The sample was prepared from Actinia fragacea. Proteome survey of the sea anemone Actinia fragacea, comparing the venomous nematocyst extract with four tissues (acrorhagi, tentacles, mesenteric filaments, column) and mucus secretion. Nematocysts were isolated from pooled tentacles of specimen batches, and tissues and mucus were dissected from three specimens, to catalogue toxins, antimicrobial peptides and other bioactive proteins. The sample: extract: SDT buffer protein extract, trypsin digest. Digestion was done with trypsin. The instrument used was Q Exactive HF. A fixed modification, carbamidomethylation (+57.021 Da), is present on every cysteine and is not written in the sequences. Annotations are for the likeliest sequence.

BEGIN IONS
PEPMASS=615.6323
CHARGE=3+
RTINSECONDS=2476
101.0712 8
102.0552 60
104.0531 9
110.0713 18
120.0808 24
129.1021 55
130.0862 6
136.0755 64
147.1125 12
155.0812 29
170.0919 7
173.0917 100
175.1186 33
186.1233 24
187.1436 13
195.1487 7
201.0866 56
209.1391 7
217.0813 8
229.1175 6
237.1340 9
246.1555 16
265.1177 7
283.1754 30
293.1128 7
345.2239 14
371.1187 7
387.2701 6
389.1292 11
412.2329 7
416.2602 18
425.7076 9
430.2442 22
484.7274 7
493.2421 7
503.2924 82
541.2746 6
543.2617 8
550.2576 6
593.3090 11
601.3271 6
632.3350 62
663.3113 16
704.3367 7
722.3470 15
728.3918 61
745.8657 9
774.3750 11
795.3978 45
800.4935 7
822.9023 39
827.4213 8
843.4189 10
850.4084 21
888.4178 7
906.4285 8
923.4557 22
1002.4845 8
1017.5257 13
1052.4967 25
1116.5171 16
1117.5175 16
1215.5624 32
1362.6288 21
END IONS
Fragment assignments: y1+ +R (175.12), y2+ +A (246.16), y3+ +V (345.22), y4+ +A (416.26), y5+ +S (503.29), y6+ +E (632.34), y7+ +Y (795.40), y8+ +Q (923.46), y9+ +E (1052.50), y10+ +Y (1215.56), y11+ +F (1362.63), y12++ +K (745.87), y13++ +G (774.38), y14++ +P (822.90), b2+ +AE (201.09), y8-NH3+ (906.43), a2+ (173.09), internal PG (155.08), internal GK (186.12), internal ES (217.08), internal YE-CO (265.12), internal PGK (283.18), internal YE (293.11), internal PGKF (430.24), internal PGKFY (593.31), internal PGKFYE (722.35), Imm-Q (101.07), Imm-E (102.06), Imm-F (120.08), Imm-Y (136.08)
Top candidate: AEPGKFYEQYESAVAR
Match confidence: firm, 99%
PTMs: none
Chemical formula: C83H121N21O27
Precursor error: +0.5 ppm
Share of listed intensity explained: 68%
Bond coverage: 14 of 15
Residues whose order the peaks leave open: A1-E2